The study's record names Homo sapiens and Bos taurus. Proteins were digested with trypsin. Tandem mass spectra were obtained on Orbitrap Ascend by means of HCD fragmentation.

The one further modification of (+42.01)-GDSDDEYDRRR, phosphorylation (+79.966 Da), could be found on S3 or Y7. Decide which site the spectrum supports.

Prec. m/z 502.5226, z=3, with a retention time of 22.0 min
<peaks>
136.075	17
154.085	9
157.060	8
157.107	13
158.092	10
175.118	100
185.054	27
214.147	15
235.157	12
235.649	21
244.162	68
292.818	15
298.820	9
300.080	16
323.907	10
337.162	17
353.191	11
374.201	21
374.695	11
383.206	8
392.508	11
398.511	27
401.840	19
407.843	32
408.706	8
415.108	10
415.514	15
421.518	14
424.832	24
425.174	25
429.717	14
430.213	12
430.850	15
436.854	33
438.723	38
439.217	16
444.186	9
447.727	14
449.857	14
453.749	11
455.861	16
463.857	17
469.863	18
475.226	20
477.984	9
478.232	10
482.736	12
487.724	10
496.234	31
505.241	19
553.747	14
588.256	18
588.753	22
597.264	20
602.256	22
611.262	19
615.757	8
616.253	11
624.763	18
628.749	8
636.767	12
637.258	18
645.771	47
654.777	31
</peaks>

Agreement with y5++ at 383.206, y6++ at 447.727 and y7++ at 505.241 is found for S3 but not for Y7. The site is S3, and the peptide is written (+42.01)-GDS(+79.97)DDEYDRRR.

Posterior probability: 0.99
Ion assignments: 175.12 y1 | 244.16 y3++ | 383.21 y5++ | 447.73 y6++ | 505.24 y7++ | 157.11 y1-H2O | 158.09 y1-NH3 | 235.65 y3-NH3++ | 374.20 y5-H2O++ | 374.70 y5-NH3++ | 438.72 y6-H2O++ | 439.22 y6-NH3++ | 496.23 y7-H2O++ | 553.75 y8-H2O++ | 597.26 y9-H3PO4++ | 654.78 y10-H3PO4++ | 469.86 precursor-H3PO4+++ | 136.08 Y immonium